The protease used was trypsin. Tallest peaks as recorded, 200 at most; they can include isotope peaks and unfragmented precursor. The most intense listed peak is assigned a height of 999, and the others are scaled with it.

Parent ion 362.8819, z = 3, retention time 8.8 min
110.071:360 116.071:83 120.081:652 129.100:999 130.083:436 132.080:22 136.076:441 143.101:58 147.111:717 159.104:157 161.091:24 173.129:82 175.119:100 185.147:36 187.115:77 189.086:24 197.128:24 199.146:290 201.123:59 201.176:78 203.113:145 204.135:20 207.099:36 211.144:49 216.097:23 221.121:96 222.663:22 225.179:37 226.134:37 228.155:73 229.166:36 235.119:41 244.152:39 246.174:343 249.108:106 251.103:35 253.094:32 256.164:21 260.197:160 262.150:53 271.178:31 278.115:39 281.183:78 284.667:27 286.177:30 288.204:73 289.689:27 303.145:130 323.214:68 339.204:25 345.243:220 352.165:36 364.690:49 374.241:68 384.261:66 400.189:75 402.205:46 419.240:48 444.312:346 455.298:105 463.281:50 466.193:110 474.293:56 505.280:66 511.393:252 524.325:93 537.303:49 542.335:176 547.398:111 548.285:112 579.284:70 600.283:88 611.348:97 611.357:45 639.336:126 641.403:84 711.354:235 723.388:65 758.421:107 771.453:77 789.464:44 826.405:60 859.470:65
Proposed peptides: {"KVTFHDVLK": "99%"}
Modifications: none
Share of listed intensity explained: 26%
Backbone bonds with an ion: 7 of 8
Stretches of unproven order: K1-V2
Peaks accounted for:
y1	147.111
y2	260.197
y4	474.293
y5	611.348
y6	758.421
y7	859.470
b6++	364.690
b2-NH3	211.144
b6-NH3	711.354
HDV internal	352.165
imm(H)	110.071
imm(F)	120.081